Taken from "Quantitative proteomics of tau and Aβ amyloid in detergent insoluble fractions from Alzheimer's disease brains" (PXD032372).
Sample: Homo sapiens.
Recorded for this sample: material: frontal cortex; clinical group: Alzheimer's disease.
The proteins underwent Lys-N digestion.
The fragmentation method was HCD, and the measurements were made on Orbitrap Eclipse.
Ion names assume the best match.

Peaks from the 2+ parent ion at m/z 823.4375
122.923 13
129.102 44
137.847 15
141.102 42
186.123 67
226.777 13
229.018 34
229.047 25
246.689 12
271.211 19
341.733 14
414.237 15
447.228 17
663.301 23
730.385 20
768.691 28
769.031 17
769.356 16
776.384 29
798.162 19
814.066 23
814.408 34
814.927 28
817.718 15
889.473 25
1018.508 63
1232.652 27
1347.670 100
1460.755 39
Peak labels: 447.23 (y(4)) | 663.30 (y(6)) | 776.38 (y(7)) | 889.47 (y(8)) | 1018.51 (y(9)) | 1232.65 (y(11)) | 1347.67 (y(12)) | 1460.76 (y(13)) | 186.12 (b(2)) | 414.24 (b(4)) | 271.21 (a(3)) | 814.93 (prec-NH3^2+)
Top candidate: GKIDTIEIITDRQSG, probability 99%
PTMs: none
Molecular formula: C69H120N20O26
Theoretical neutral mass: 1644.8683 Da
Explained intensity: 54%
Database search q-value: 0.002
Precursor neutral mass: 1644.860 Da
Peptide ends: one end was not made by the enzyme